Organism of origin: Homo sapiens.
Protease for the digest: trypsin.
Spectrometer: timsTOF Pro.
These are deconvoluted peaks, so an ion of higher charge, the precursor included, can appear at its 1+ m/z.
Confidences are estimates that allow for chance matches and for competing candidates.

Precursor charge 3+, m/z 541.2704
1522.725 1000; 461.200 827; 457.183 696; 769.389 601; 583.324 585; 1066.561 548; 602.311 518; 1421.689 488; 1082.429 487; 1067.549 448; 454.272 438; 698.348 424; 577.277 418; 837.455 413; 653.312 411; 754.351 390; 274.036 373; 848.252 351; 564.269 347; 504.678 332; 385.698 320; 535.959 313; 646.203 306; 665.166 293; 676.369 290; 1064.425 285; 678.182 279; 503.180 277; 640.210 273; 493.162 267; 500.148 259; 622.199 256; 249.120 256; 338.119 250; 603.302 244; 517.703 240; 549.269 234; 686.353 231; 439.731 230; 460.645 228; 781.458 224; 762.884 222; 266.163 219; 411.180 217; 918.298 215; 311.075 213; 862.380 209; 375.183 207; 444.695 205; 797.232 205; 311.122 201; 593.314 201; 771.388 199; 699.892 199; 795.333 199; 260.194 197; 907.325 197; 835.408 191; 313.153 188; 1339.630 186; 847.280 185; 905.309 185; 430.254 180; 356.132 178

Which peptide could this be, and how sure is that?
VTW(+31.99)HPLSADEGLHK
P(correct): 85%
Runners-up: none

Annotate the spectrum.
y13 at 1522.725; int. TW(+31.99)H at 457.183; y7 at 769.389; y5 at 583.324; y10 at 1066.561; y11 2+ at 602.311; y12 at 1421.689; y4 at 454.272; y6 at 698.348; b5 at 653.312; y2-H2O at 266.163; y11-H2O 2+ at 593.314; b7-H2O at 835.408

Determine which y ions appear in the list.
y4, y5, y6, y7, y10, y11, y12 and y13.

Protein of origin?
Collagen alpha-1(XIV) chain (COL14A1, Q05707), residues 642 to 655.

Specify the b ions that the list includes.
b5.

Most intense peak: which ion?
At m/z 1522.725: y13, corresponding to the last 13 residues (TWHPLSADEGLHK), charge 1+.